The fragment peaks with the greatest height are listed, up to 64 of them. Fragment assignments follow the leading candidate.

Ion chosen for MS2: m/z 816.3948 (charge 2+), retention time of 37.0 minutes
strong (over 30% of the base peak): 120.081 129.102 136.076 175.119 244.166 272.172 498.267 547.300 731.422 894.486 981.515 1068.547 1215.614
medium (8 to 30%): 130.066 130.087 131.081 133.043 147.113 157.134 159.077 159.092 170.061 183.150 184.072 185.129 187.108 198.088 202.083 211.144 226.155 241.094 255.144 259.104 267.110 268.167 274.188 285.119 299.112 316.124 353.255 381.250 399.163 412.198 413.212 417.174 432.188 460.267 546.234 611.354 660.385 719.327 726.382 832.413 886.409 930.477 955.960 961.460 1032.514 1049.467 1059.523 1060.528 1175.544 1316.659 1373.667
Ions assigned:
ion	m/z
y1	175.12
y2	274.19
y3	460.27
y4	547.30
y5	660.39
y6	731.42
y7	894.49
y8	981.52
y9	1068.55
y10	1215.61
y11	1316.66
b2	202.08
b3	259.10
b4	316.12
b5	417.17
b2-H2O	184.07
b3-H2O	241.09
b5-H2O	399.16
b6-H2O	546.23
int. GT-CO	131.08
int. AI-CO	157.13
int. GT	159.08
int. AI	185.13
immonium F	120.08
immonium Y	136.08
immonium W	159.09
Rank 1: [+43.0058]-ASGGTFSSYAISWVR, probability 0.85 / another sequence or form, probability 0.15
Precursor mass error: +0.7 ppm
Matched intensity: 51%
Bonds covered: 13 of 14
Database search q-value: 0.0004
Neutral mass: 1630.775 Da
Order not fixed by the main ion series: A1-S2

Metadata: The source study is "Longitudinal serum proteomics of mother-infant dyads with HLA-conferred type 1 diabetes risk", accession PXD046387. The sample under study is from Homo sapiens. The sample: material: serum; clinical group: HLA-conferred type 1 diabetes risk. Peptides were generated by digestion with trypsin. Mass spectrometer Q Exactive HF, fragmentation HCD.